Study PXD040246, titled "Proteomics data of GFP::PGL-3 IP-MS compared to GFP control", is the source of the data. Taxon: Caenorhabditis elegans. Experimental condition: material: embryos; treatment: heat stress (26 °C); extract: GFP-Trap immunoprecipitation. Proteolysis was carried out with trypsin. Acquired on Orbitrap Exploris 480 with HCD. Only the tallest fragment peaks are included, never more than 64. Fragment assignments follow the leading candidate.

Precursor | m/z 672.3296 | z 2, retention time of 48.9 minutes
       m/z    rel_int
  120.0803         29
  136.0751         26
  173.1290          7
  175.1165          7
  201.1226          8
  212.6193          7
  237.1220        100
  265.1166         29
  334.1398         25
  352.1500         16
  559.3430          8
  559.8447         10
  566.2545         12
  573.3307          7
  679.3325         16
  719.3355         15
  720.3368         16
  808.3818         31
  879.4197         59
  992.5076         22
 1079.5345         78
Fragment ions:
mz,ion
175.1165,y1 +R
566.2545,y4 +DEF
679.3325,y5 +L
808.3818,y6 +E
879.4197,y7 +A
992.5076,y8 +L
1079.5345,y9 +S
265.1166,b2 +TY
352.1500,b3 +S
334.1398,b3-H2O
237.1220,a2
173.1290,SL-CO internal
201.1226,SL internal
120.0803,immonium F
136.0751,immonium Y
Assignment: TYSLAELDEFR (secure)
Molecular formula: C60H90N14O21; Calculated monoisotopic mass: 1342.6405 Da; Matched intensity: 88%; Bond coverage: 7 of 10; Observed mass: 1342.645 Da; Residues whose order the peaks leave open: T1-Y2, D8-F10